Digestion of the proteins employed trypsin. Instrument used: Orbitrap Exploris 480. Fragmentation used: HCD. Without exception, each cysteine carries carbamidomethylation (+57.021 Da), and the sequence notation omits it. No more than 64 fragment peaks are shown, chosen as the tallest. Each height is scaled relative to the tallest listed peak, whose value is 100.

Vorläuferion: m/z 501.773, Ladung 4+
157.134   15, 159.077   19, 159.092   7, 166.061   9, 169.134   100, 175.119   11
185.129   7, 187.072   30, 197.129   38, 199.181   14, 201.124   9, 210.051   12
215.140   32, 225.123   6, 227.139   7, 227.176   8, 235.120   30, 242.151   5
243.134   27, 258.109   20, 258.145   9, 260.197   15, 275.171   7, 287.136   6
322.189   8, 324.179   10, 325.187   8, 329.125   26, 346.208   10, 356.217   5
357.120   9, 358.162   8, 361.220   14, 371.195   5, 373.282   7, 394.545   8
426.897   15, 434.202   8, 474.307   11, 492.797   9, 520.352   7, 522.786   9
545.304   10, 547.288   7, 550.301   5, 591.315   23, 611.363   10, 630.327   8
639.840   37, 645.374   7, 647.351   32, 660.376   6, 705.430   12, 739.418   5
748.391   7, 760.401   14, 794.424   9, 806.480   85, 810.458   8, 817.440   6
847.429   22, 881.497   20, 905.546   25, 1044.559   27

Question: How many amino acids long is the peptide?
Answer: The peptide is 18 residues long.

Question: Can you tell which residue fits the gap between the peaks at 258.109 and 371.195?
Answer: Gap 113.086: leucine or isoleucine (L/I), residue mass 113.084.

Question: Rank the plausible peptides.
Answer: ADALLELPHYAAQHIVSR
Chance of being right: 99%

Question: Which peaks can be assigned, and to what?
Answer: 175.119 y1; 361.220 y3; 474.307 y4; 611.363 y5; 739.418 y6; 810.458 y7; 881.497 y8; 1044.559 y9; 522.786 y9++; 591.315 y10++; 394.545 y10+++; 639.840 y11++; 426.897 y11+++; 817.440 y14++; 545.304 y14+++; 187.072 b2; 258.109 b3; 371.195 b4; 159.077 a2; 356.217 LLE internal; 434.202 YAAQ internal